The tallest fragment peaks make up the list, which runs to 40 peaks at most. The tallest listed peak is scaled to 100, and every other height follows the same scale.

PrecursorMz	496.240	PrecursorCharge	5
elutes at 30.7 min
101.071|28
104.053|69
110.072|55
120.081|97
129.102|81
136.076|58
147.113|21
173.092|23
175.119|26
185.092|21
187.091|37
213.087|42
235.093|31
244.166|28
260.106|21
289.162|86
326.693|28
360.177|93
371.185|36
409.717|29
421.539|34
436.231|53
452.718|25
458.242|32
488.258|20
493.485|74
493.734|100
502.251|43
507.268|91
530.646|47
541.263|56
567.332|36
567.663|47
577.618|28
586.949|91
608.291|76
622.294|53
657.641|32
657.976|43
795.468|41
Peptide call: RPTDRDYVPDSYRHPDAFGGR
Match confidence: 0.99
Mods: none
Formula: C107H157N35O34
Calculated monoisotopic mass: 2476.1632 Da
Intensity explained: 63%
Taxon: Homo sapiens
Order not fixed by the main ion series: R1-D6, P9-D10, S11-R13
Interpreted peaks:
101.071|28 = unassigned
104.053|69 = unassigned
110.072|55 = imm(H)
120.081|97 = imm(F)
129.102|81 = unassigned
136.076|58 = imm(Y)
147.113|21 = unassigned
173.092|23 = unassigned
175.119|26 = y1
185.092|21 = int(PD-CO)
187.091|37 = unassigned
213.087|42 = int(PD)
235.093|31 = unassigned
244.166|28 = unassigned
260.106|21 = unassigned
289.162|86 = y3
326.693|28 = unassigned
360.177|93 = y7²⁺
371.185|36 = b6²⁺
409.717|29 = unassigned
421.539|34 = y11³⁺
436.231|53 = y4
452.718|25 = b7²⁺
458.242|32 = unassigned
488.258|20 = unassigned
493.485|74 = unassigned
493.734|100 = b8-NH3²⁺
502.251|43 = b8²⁺
507.268|91 = y5
530.646|47 = unassigned
541.263|56 = b13³⁺
567.332|36 = unassigned
567.663|47 = unassigned
577.618|28 = unassigned
586.949|91 = b14³⁺
608.291|76 = b10²⁺
622.294|53 = y6
657.641|32 = b16³⁺
657.976|43 = b16³⁺ isotope
795.468|41 = unassigned

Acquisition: The sample under study is from Homo sapiens. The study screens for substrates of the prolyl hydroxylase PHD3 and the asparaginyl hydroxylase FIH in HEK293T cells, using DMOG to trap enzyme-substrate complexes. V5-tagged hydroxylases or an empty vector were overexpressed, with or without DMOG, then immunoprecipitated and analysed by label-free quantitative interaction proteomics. Recorded for this sample: strain: HEK293T; medium: DMEM with 10% fetal calf serum and 2 mM glutamine; method: Q Exactive, HCD, label-free. Peptides were generated by digestion with trypsin. Tandem mass spectra were obtained by HCD.